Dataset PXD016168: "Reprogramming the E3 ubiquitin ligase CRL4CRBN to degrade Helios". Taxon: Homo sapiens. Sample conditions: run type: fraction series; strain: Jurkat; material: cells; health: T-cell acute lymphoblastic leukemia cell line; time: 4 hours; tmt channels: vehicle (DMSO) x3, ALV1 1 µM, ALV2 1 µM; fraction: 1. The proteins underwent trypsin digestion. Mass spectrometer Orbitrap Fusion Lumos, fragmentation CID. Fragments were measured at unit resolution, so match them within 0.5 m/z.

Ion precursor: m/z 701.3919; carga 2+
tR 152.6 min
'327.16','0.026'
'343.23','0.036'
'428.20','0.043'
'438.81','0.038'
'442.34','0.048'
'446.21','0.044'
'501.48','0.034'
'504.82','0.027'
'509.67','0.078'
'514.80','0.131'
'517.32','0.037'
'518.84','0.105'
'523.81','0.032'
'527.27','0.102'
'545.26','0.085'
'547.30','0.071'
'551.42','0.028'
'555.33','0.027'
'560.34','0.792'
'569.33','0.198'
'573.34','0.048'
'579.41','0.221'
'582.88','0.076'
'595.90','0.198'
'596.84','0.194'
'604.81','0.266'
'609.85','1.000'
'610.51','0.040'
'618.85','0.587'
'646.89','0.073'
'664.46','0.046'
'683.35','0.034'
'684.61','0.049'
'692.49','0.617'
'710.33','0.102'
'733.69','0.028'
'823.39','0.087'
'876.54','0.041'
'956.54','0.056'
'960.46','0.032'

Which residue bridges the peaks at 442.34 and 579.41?
Measured gap 137.07 versus residue mass 137.06: a match to histidine (H).

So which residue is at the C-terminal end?
Phenylalanine (F)

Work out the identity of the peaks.
710.33: y6+, 823.39: y7+, 960.46: y8+, 343.23: b1+, 442.34: b2+, 579.41: b3+, 876.54: b6+, 518.84: b7++, 569.33: b8++, 618.85: b9++, 560.34: b8-H2O++, 609.85: b9-H2O++, 551.42: a3+, 664.46: a4+

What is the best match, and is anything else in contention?
#1 (tmt)-LVHLPSC(cam)TVF (confidence 0.99)